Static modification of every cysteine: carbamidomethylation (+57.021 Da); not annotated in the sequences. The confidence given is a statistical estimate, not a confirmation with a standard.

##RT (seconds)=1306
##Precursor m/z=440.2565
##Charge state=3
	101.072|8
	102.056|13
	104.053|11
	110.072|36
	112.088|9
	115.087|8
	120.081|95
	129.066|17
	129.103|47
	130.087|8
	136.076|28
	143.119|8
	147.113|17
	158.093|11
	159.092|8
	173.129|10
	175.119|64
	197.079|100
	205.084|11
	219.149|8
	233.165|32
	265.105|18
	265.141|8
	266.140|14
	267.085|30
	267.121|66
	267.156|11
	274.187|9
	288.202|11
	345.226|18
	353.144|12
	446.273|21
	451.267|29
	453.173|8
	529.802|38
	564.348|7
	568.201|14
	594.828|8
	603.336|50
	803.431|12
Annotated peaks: 175.119 [y1 +R] | 274.187 [y2 +V] | 345.226 [y3 +A] | 446.273 [y4 +T] | 803.431 [y7 +DLE] | 529.802 [y9^2 +VR] | 603.336 [y10^2 +F] | 158.093 [y1-NH3] | 594.828 [y10-NH3^2] | 233.165 [a2] | 102.056 [imm. E] | 112.088 [imm. R-NH3] | 120.081 [imm. F]
Plausible peptides:
1. IFVRDLETAVR 0.99
Modified residues: none
Elemental formula: C59H99N17O17
Precursor mass error: +5.4 ppm
Source protein: Nitrogen regulatory protein PII (glnB, A0A0K2G9Q0)
Taxon: Nitrospira moscoviensis
Neutral mass: 1317.748 Da
Residues whose order the peaks leave open: V3-R4, D5-E7
Apparently also in the isolation window: DEHADVSLYLR (3+), giving 288.202 [y2] | 451.267 [y3] | 453.173 [b4] | 564.348 [y4] | 568.201 [b5]

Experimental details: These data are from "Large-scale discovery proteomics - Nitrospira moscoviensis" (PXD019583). Organism(s): Nitrospira moscoviensis. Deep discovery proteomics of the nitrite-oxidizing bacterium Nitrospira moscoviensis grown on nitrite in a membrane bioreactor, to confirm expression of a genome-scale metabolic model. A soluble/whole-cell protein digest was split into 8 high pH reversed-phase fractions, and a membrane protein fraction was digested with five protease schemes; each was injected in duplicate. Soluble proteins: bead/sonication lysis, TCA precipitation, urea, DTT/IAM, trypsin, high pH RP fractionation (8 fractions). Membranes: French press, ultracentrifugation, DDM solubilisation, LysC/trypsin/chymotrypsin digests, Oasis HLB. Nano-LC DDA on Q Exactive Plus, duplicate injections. Recorded for this sample: strain: M-1; genome: NZ_CP011801.1; material: cells; medium: NOB mineral salts medium with nitrite; setting: membrane bioreactor, steady state; extract: membrane protein fraction (DDM solubilised). The peptides come from proteins digested with trypsin.